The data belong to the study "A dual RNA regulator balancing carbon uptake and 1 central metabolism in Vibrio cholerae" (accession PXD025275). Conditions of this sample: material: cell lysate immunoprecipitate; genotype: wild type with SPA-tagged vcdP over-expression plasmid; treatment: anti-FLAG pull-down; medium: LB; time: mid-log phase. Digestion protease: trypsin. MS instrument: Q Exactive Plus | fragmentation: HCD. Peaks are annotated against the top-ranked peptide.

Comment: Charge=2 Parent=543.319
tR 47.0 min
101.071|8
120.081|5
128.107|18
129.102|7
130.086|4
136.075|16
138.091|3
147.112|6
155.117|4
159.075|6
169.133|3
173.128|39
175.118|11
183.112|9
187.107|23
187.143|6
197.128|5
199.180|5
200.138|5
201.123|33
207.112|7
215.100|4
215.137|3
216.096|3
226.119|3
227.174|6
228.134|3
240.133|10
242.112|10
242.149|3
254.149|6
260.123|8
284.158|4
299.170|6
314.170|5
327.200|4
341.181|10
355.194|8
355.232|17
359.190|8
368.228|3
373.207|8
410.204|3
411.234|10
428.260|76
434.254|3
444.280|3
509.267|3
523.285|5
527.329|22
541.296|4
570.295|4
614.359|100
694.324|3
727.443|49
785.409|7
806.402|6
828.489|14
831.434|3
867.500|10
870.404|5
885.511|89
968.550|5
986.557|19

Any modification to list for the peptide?
No reportable modification.

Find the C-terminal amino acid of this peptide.
Arginine, written R.

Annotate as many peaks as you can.
175.118 = y1+ +R, 428.260 = y4+ +PVG, 527.329 = y5+ +V, 614.359 = y6+ +S, 727.443 = y7+ +L, 828.489 = y8+ +T, 885.511 = y9+ +G, 986.557 = y10+ +T, 201.123 = b2+ +VT, 359.190 = b4+ +GT, 411.234 = y4-NH3+, 299.170 = y6-NH3++, 867.500 = y9-H2O+, 434.254 = y9-H2O++, 968.550 = y10-H2O+, 183.112 = b2-H2O+, 240.133 = b3-H2O+, 341.181 = b4-H2O+, 541.296 = b6-H2O+, 173.128 = a2+, 159.075 = internal TG, 169.133 = internal VP-CO, 187.107 = internal SV, 187.143 = internal TL-CO, 197.128 = internal VP, 215.137 = internal TL, 242.112 = internal TGT-H2O, 254.149 = internal PVG, 260.123 = internal TGT, 284.158 = internal SVP, 373.207 = internal TGTL

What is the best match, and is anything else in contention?
1. VTGTLSVPVGR, 0.99

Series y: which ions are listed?
y1, y4, y5, y6, y7, y8, y9 and y10.

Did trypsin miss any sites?
None were missed.

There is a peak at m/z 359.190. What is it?
m/z 359.190 is labelled b4+, which refers to the first 4 residues (VTGT), charge 1+.